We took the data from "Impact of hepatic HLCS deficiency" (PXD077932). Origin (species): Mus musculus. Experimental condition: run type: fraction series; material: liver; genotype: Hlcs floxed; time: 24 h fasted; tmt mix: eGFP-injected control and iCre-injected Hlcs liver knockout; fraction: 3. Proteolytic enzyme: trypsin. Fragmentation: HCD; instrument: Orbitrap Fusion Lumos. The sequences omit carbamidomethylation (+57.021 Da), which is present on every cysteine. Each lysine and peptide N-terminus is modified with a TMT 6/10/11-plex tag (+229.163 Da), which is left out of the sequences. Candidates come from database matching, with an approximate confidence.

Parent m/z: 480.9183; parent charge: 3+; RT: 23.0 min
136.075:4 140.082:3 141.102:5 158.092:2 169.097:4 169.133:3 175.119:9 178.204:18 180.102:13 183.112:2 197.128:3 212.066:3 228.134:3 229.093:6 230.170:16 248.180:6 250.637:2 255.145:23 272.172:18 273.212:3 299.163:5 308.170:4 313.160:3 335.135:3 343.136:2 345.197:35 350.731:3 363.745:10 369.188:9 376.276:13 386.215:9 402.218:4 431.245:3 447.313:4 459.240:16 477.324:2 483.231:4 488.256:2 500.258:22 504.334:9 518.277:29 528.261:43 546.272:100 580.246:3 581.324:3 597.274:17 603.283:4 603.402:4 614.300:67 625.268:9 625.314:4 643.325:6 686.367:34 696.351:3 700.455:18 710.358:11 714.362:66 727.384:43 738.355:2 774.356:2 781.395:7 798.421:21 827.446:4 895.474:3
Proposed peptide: N[+0.9840]GGSPALNNNPR (prob. 0.99)
PTMs: deamidation on N1 | Elemental formula: C56[13C]4H98N19[15N]O21 | Precursor error: +0.7 ppm | Bond coverage: 11 of 11 | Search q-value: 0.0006 | Taxon: Mus musculus | Observed mass: 1439.733 Da | Residues the ladder does not order: none
Peak identities: 546.272 (b4), 614.300 (y5), 714.362 (b6), 528.261 (b4-H2O), 727.384 (y6), 345.197 (b1), 686.367 (a6), 518.277 (a4), 255.145 (y2-NH3), 500.258 (y4), 798.421 (y7), 272.172 (y2), 597.274 (y5-NH3), 230.170 (intact tag), 459.240 (b3), 710.358 (y6-NH3), 369.188 (y3-NH3), 386.215 (y3), 175.119 (y1), 781.395 (y7-NH3), 229.093 (int NN), 643.325 (b5), 141.102 (int PA-CO), 625.314 (b5-H2O), 402.218 (b2), 827.446 (b7), 169.097 (int PA), 483.231 (y4-NH3), 431.245 (a3), 228.134 (int LN), 696.351 (b6-H2O), 895.474 (y8), 343.136 (int NNN), 158.092 (y1-NH3)